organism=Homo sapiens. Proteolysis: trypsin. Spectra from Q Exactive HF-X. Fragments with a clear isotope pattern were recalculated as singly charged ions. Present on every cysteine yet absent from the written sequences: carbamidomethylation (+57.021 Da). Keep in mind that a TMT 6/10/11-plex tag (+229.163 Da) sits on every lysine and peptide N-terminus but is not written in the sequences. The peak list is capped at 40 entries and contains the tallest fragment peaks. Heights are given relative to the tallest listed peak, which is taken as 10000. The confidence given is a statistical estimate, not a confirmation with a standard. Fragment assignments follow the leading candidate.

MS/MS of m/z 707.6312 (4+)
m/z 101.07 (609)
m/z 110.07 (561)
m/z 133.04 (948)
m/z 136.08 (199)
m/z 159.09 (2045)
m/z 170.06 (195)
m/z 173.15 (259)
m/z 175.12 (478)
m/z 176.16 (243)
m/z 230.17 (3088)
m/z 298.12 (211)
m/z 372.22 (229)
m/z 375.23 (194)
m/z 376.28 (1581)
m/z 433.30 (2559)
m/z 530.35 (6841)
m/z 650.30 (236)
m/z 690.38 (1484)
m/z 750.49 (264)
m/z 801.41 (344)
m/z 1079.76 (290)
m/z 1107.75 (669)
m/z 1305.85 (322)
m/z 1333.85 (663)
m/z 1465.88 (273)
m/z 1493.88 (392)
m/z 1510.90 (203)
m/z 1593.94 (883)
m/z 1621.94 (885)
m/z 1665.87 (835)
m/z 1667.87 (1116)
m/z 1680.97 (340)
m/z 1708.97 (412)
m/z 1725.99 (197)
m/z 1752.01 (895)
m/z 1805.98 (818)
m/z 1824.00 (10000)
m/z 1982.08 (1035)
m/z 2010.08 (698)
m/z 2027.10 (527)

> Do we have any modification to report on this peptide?
No.

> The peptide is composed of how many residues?
Residue count: 15.

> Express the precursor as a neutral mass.
Applying (m/z − 1.00728) × 4 yields 2826.496 Da.

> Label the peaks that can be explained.
b9 (1824.00) | y3 (530.35) | tag ion (230.17) | y2 (433.30) | Imm-W (159.09) | y1 (376.28) | y4 (690.38) | a10 (1982.08) | Imm-C(cam) (133.04) | b7 (1621.94) | a7 (1593.94) | b9-H2O (1805.98) | b10 (2010.08) | b3 (1107.75) | b5 (1333.85) | Imm-Q (101.07) | b8 (1708.97) | b6 (1493.88) | y5-NH3 (801.41) | a8 (1680.97) | a5 (1305.85) | a3 (1079.76) | a6 (1465.88) | b2 (750.49) | Imm-Y (136.08)

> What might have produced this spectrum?
1. YKKPECQSDWQCPGK (99%)